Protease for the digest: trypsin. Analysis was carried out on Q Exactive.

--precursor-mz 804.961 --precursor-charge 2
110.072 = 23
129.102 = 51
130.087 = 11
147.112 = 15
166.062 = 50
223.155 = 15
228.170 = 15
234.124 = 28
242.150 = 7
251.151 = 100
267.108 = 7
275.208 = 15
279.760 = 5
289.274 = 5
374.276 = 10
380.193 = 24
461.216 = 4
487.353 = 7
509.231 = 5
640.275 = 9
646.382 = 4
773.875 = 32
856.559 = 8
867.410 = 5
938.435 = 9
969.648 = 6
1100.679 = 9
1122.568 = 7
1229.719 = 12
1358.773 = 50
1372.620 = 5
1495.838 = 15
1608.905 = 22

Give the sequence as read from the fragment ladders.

The precursor sits at m/z 804.961 with charge 2+, so the neutral mass is 1607.907 Da.

y series, reading in from the C-terminus, initial value water plus a proton (19.018):
y1 147.112: +128.094 = K
y2 275.208: +128.096 = K
y3 374.276: +99.068 = V
y4 487.353: +113.077 = L/I
y ion 856.559: +369.206 = a gap that this step does not resolve
y ion 969.648: +113.089 = L/I
y ion 1100.679: +131.031 = M
y ion 1229.719: +129.040 = E
y ion 1358.773: +129.054 = E
y ion 1495.838: +137.065 = H
Subtract the last y ion from the whole peptide (MH+): 113.08 = L/I

Here is the b series, read from the N-terminus and starting from a proton (1.007):
b2 251.151: +250.144 = a mass that would fit H + L/I
b3 380.193: +129.042 = E
b4 509.231: +129.038 = E
b5 640.275: +131.044 = M
b7 867.410: +227.135 = a mass that would fit A + R, or L/I + N, or Q + V
b8 938.435: +71.025 = A
b10 1122.568: +184.133 = a mass that would fit A + L/I

b 867.410 plus y 856.559 differs from the neutral mass plus two protons by 114.05 = N

Combined: LHEEMLNA{184.133}LVKK. These steps give only the mass of each gap. Any L could be I.

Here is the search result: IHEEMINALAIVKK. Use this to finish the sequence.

LA weighs 184.121, for the gap of 184.133.
The peptide's calculated mass is 1607.907 Da.

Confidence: 0.99
Fragment ions:
mz,ion
110.072,imm H
129.102,y1-H2O
130.087,y1-NH3
147.112,y1
223.155,a2
228.170,VK internal
251.151,b2
267.108,HE internal
275.208,y2
374.276,y3
380.193,b3
461.216,b8-NH3(2+)
487.353,y4
509.231,b4
640.275,b5
856.559,y8
867.410,b7
938.435,b8
969.648,y9
1100.679,y10
1122.568,b10
1229.719,y11
1358.773,y12
1495.838,y13
1608.905,parent